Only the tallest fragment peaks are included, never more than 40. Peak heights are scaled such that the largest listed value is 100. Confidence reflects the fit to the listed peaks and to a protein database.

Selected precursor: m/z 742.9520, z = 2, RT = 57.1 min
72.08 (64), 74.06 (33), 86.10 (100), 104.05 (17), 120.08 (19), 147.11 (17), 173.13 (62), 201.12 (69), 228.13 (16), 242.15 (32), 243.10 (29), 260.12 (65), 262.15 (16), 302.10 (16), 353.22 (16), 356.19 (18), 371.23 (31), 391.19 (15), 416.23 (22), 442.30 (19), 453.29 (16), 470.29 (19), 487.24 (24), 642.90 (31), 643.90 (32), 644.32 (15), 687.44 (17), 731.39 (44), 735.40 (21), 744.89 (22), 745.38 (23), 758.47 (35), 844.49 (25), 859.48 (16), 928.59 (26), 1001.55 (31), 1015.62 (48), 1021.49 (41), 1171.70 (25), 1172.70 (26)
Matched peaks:
mz,ion
147.11,y1+ +K
687.44,y7+
758.47,y8+ +A
928.59,y10+ +GL
1015.62,y11+ +S
1171.70,y13+ +GV
642.90,y14++ +L
201.12,b2+ +TV
371.23,b4+ +LG
470.29,b5+ +V
353.22,b4-H2O+
74.06,a1+
173.13,a2+
442.30,a5+
228.13,IGG internal
242.15,GLA internal
72.08,imm. V
86.10,imm. L/I
1172.70,y13+ 13C
Potential peptides: {"TVLGVSGLATIGGVIK": 0.99}
Modified residues: none | Chemical formula: C67H121N17O20 | Calculated monoisotopic mass: 1483.8974 Da | Matched intensity: 57% | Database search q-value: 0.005 | Protein: 3-hexulose-6-phosphate synthase (hps1, G4T0K5) | Location: 85-100 | Observed mass: 1483.889 Da | Cleavage: one end was not made by the enzyme | Order not fixed by the main ion series: T1-V2, G7-L8, T10-I15

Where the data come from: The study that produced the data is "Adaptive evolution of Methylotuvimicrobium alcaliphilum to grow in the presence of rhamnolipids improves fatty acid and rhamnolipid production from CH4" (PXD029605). The sample originates from Methylotuvimicrobium alcaliphilum 20Z. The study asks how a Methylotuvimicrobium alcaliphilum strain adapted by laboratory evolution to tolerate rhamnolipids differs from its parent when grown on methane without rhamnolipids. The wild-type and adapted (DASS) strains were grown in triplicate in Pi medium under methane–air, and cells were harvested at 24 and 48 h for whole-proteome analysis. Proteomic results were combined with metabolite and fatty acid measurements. Recorded for this sample: material: cells; medium: Pi medium with methane. The proteins had been digested by trypsin. The instrument used was 6550 iFunnel Q-TOF LC/MS.